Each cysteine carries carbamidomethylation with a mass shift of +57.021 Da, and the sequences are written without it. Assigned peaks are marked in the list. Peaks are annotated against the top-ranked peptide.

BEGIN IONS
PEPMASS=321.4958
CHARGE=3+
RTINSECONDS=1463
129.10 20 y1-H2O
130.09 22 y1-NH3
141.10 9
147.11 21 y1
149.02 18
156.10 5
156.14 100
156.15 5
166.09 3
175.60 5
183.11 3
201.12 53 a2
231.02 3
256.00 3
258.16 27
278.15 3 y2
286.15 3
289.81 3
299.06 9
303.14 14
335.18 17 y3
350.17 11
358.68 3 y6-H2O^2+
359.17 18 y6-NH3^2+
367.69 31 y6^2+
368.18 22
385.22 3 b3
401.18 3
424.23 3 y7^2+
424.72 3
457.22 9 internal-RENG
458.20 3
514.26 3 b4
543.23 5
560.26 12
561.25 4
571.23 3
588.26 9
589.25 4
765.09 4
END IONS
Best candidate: DIRENGMK [99%]
Chemical formula: C38H67N13O14S; Theoretical neutral mass: 961.4651 Da; Precursor error: +0.5 ppm; Intensity explained: 42%; Bonds covered: 7 of 7; Precursor neutral mass: 961.466 Da; Order taken from the database: none

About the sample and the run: The sample was sourced from Homo sapiens. The proteins underwent trypsin digestion. Precursors were fragmented using HCD.